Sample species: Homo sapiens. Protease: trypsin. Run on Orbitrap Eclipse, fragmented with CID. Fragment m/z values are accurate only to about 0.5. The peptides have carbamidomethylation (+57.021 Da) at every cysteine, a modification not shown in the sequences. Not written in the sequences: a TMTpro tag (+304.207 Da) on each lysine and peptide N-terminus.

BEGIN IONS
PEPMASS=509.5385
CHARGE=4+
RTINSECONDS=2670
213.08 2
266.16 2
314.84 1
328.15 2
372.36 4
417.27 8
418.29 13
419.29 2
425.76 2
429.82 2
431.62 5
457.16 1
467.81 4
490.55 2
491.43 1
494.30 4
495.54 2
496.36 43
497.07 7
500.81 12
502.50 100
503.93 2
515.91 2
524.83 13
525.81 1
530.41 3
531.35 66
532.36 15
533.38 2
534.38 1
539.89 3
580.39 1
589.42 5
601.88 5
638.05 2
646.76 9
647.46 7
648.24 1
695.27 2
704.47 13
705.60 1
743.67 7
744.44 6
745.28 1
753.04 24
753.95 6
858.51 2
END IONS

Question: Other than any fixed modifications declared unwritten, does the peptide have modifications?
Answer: No.

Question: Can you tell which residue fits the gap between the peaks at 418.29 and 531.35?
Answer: That is a gap of 113.06, so it matches leucine or isoleucine (L/I) (residue mass 113.08).

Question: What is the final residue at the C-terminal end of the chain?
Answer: Arginine [R].

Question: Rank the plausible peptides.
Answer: LLPDDENTPEKR [near certain, 99%]

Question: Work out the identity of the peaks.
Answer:
417.27: y_4++
418.29: b_1
419.29: b_1 isotope
467.81: y_5++
494.30: b_6++
496.36: y_10-H2O+++
502.50: y_10+++
524.83: y_6++
531.35: b_2
532.36: b_2 isotope
601.88: b_8++
646.76: y_8++
704.47: y_9++
753.04: y_10++